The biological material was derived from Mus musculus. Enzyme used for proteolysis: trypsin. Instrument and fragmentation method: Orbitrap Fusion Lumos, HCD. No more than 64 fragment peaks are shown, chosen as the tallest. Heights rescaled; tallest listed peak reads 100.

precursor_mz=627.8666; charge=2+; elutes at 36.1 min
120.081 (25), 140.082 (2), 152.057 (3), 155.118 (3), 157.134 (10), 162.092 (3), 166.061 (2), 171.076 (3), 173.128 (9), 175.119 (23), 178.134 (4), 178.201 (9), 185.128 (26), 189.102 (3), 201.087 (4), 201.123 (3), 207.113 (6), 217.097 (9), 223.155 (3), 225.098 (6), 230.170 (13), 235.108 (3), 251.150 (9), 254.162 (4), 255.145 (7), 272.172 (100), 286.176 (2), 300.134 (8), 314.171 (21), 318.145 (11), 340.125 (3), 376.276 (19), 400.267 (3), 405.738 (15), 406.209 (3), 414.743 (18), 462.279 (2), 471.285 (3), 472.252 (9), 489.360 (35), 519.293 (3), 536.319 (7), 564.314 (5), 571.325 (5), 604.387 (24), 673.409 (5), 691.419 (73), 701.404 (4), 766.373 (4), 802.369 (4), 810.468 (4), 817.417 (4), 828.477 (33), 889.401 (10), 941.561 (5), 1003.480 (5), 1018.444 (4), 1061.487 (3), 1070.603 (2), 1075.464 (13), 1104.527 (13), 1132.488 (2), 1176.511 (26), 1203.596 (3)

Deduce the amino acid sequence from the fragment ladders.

Precursor m/z 627.8666 at 2+ works out to 1253.719 Da neutral mass.

y ions read from the C-terminal end; the starting point is water plus a proton (19.018):
y1 376.276: +357.258 = K(+229.16)
y2 489.360: +113.084 = L/I
y3 604.387: +115.027 = D
y4 691.419: +87.032 = S
y5 828.477: +137.058 = H
y6 941.561: +113.084 = L/I
y7 1070.603: +129.042 = E
Subtracting the last y ion from MH+: 184.12 = possibly A + L/I

For the b series, read from the N-terminus and start from a proton (1.007):
b2 185.128: +184.121 = possibly A + L/I
b3 314.171: +129.043 = E
b5 564.314: +250.143 = possibly H + L/I
b7 766.373: +202.059 = possibly A + M, or D + S
Delta mass, final b ion to full peptide (MH+ minus water): 470.34 = possibly K(+229.16) + L/I

That gives [184.121]ELHSDLK[TMT6plex]; these steps do not settle the rest. I and L are not distinguished.

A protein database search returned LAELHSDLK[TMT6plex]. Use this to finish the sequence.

184.121: LA, 184.121 by calculation
Total: 1253.718 Da calculated, 1253.719 Da from the precursor.

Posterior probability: 99%
Matched peaks: y4 691.419, y2 489.360, y5 828.477, b2 185.128, y3 604.387, b3 314.171, y1 376.276, y5^2 414.743, y5-H2O^2 405.738, intact tag 230.170, a2 157.134, LH internal 251.150, a5 536.319, HS internal 225.098, y6 941.561, b5 564.314, y8^2 571.325, y4-H2O 673.409, y5-H2O 810.468, AE internal 201.087, b7 766.373, y6^2 471.285, LH-CO internal 223.155, HSD internal 340.125, y7 1070.603, a3 286.176, y6-H2O^2 462.279